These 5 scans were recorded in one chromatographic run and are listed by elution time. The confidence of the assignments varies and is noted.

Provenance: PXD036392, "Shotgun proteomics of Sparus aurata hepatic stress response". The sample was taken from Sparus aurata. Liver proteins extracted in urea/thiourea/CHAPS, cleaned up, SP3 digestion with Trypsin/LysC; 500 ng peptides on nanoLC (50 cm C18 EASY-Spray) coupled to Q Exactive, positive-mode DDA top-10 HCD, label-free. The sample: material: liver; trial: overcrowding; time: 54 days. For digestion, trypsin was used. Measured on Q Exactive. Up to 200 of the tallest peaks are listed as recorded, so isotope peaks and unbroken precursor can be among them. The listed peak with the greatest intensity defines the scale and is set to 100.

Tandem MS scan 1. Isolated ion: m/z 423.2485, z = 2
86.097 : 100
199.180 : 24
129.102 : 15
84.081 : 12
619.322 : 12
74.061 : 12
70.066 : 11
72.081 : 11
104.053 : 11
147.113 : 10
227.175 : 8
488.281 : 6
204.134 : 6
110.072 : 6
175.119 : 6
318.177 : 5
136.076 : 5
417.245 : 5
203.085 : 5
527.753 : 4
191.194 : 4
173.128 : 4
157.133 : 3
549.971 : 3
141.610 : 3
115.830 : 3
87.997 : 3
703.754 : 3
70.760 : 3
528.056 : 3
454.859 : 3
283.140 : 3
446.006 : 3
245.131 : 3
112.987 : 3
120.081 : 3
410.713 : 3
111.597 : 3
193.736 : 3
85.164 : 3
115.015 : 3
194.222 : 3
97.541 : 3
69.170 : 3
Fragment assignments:
mz,ion
147.113,y1
204.134,y2
318.177,y3
417.245,y4
488.281,y5
619.322,y6
227.175,b2
129.102,y1-H2O
199.180,a2
203.085,int MA
245.131,int LM
72.081,V immonium
84.081,K-NH3 immonium
86.097,L/I immonium
104.053,M immonium
Sequences that fit:
- ILMAVNGK (near certain)
Modified residues: none | Intensity explained: 67% | Bond coverage: 6 of 7 | Protein match: Membrane-associated progesterone receptor component 1 (PGRMC1, A0A671UIM2) | Taxon: Sparus aurata | Observed mass: 844.482 Da

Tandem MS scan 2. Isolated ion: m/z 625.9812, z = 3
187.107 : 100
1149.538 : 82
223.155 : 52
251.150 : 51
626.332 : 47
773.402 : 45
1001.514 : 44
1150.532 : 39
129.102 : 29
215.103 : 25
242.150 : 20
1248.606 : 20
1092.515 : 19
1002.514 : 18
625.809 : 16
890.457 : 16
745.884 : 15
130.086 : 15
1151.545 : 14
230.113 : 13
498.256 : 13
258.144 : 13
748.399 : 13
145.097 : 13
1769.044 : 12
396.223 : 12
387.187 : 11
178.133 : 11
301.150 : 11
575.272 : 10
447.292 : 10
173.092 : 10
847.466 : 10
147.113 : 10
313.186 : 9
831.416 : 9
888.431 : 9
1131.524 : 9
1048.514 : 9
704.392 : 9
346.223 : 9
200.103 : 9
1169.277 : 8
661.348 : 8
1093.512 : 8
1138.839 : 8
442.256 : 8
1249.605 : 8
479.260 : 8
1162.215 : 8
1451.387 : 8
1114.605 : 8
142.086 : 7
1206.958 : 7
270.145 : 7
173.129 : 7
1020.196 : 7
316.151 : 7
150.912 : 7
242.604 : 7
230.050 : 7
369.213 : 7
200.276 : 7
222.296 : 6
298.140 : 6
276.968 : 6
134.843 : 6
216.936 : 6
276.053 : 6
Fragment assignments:
mz,ion
147.113,y1
447.292,y4
704.392,y6
890.457,y8
1092.515,y10
1149.538,y11
575.272,y11++
1248.606,y12
831.416,y17++
215.103,b2
316.151,b3
387.187,b4
129.102,y1-H2O
130.086,y1-NH3
1131.524,y11-H2O
298.140,b3-H2O
187.107,a2
200.103,int AGA
230.113,int TAG
242.150,int GAL
301.150,int QTA
313.186,int AGAL
1093.512,y10 isotope
1150.532,y11 isotope
1151.545,y11 2nd isotope
1249.605,y12 isotope
Sequences that fit:
- DVTAGALVGSDGEEQTAKK (near certain)
Modified residues: none | Intensity explained: 47% | Bond coverage: 10 of 18 | Protein match: Vitamin K-dependent gamma-carboxylase (GGCX, A1KXW0) | Taxon: Sparus aurata | Observed mass: 1874.922 Da

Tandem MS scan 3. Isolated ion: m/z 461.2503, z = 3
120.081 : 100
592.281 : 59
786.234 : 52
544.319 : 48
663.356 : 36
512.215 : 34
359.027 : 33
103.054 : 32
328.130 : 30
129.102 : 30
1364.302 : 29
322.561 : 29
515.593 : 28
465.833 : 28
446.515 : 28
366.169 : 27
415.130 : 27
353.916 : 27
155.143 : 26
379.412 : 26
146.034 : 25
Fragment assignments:
mz,ion
544.319,y5
592.281,b5
120.081,F immonium
Sequences that fit:
- RGYTNVFNALAR (toss-up)
Observed mass: 1380.729 Da

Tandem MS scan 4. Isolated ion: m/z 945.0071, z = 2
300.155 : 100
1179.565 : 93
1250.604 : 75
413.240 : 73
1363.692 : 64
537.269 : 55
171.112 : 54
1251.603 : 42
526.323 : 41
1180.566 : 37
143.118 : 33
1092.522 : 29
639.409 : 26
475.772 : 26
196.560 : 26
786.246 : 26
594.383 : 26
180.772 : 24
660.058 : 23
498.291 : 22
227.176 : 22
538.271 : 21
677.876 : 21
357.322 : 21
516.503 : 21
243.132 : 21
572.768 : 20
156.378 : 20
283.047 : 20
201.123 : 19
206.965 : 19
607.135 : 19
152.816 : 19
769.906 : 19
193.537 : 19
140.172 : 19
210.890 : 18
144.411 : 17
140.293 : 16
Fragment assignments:
mz,ion
537.269,y5
1179.565,y11
1250.604,y12
1363.692,y13
171.112,b2
300.155,b3
413.240,b4
526.323,b5
639.409,b6
201.123,y2-NH3
143.118,a2
227.176,int LL
243.132,int EL
538.271,y5 isotope
1180.566,y11 isotope
1251.603,y12 isotope
Sequences that fit:
- AVELLLASNEIAQSMTAK (very likely)
Modified residues: none | Intensity explained: 61% | Bond coverage: 7 of 17 | Protein match: 2-amino-3-ketobutyrate coenzyme A ligase, mitochondrial (GCAT, A0A671YMF8) | Taxon: Sparus aurata | Observed mass: 1888.000 Da

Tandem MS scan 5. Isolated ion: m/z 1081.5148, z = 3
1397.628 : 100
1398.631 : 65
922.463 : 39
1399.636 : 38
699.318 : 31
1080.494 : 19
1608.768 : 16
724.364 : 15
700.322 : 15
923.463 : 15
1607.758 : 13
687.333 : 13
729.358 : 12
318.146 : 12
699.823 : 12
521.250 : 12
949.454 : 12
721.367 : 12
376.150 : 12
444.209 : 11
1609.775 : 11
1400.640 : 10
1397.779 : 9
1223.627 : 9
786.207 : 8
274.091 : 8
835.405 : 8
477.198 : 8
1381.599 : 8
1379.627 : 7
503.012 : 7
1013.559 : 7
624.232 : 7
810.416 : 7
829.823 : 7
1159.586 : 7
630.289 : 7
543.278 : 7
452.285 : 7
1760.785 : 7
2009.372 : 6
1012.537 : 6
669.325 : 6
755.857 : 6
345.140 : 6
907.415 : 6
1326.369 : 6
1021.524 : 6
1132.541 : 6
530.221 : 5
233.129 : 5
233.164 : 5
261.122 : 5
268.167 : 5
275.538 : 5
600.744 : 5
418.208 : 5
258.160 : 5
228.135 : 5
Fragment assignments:
mz,ion
521.250,y4
721.367,y6
835.405,y7
418.208,y7++
949.454,y8
1397.628,y12
699.318,y12++
755.857,y13++
1607.758,y14
630.289,b5
729.358,b6
1012.537,b9
1159.586,b10
1379.627,y12-H2O
810.416,b7-H2O
258.160,a2
228.135,int QV
233.129,int PY-CO
261.122,int PY
268.167,int IPG
318.146,int PGY
345.140,int DTQ
376.150,int PYD
444.209,int VDTQ
477.198,int PYDT
687.333,int PYDTPI
699.823,y12++ isotope
700.322,y12++ 2nd isotope
1398.631,y12 isotope
1399.636,y12 2nd isotope
1400.640,y12 3rd isotope
1608.768,y14 isotope
1609.775,y14 2nd isotope
Sequences that fit:
- WVDTQVVLAM(ox)PYDTPIPGYMNNTVNTMR (very likely)
Modified residues: oxidation on M10 | Intensity explained: 68% | Bond coverage: 11 of 27 | Protein match: Alpha-1,4 glucan phosphorylase (PYGL, A0A671WE08) | Taxon: Sparus aurata | Observed mass: 3241.523 Da